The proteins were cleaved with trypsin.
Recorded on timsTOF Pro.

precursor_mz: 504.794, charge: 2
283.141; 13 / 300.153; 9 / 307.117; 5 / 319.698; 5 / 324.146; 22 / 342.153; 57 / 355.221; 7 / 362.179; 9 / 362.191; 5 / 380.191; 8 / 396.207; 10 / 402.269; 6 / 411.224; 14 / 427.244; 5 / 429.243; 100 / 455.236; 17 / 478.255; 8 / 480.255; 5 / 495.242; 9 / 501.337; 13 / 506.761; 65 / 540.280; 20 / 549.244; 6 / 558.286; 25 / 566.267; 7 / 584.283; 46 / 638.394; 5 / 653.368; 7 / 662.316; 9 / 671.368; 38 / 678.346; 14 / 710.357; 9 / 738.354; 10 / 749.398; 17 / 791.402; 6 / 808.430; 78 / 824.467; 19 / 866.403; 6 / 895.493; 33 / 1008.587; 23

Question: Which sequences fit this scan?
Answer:
1. LADAHVAALK (0.99)

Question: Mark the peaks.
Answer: 402.27 = y4, 501.34 = y5, 638.39 = y6, 319.70 = y6^2, 355.22 = y7^2, 824.47 = y8, 895.49 = y9, 300.15 = b3, 678.35 = b7, 749.40 = b8

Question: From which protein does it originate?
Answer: UDP-glucose 4-epimerase (CCNA_00090, A0A0H3C4G6), residues 229 to 238.

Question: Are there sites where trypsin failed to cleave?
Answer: Count: 0.

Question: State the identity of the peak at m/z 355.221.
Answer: Peak m/z 355.221 -> y7^2: the last 7 residues (AHVAALK), charge 2+.

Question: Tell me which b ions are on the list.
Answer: b3, b7 and b8.